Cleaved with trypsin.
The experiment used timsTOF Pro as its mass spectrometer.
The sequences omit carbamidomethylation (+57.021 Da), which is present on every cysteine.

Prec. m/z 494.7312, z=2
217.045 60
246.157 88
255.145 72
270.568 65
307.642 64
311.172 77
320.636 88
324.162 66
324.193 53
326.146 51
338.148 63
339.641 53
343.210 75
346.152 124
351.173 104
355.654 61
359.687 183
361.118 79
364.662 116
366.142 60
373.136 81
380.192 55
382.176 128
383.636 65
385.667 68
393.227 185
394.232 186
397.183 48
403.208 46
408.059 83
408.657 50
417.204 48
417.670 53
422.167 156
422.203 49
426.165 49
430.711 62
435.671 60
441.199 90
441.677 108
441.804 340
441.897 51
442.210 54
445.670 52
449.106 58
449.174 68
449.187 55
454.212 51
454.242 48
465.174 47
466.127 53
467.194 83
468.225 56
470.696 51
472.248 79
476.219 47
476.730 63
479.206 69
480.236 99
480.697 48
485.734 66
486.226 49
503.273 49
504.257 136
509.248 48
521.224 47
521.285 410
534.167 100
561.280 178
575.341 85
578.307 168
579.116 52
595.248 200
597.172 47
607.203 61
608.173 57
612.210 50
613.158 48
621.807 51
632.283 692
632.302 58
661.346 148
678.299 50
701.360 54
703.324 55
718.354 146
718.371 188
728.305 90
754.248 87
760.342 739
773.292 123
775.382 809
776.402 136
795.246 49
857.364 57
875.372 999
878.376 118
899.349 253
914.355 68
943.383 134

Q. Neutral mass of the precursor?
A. From (m/z − 1.00728) × 2 we get 987.448 Da.

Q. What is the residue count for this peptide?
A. Its length is 9 residues.

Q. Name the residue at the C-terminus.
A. That is arginine (R).

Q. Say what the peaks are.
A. [(343.21, "y3+"), (472.25, "y4+"), (632.28, "y5+"), (703.32, "y6+"), (760.34, "y7+"), (875.37, "y8+"), (255.15, "y2-NH3+"), (454.24, "y4-H2O+"), (307.64, "y5-H2O++"), (857.36, "y8-H2O+"), (361.12, "internal-ACE")]

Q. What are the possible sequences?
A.
#1 IDGACEAPR, 99%

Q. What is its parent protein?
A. Protein-methionine-sulfoxide reductase catalytic subunit MsrP (msrP, Q9A4T2), residues 97 to 105.

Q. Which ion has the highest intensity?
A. The m/z 875.372 peak is y8+, meaning the last 8 residues (DGACEAPR), charge 1+.

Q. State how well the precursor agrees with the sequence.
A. Since the calculated m/z is 494.7295, the error works out to +3.5 ppm.

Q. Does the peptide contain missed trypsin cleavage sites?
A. Missed sites: 0.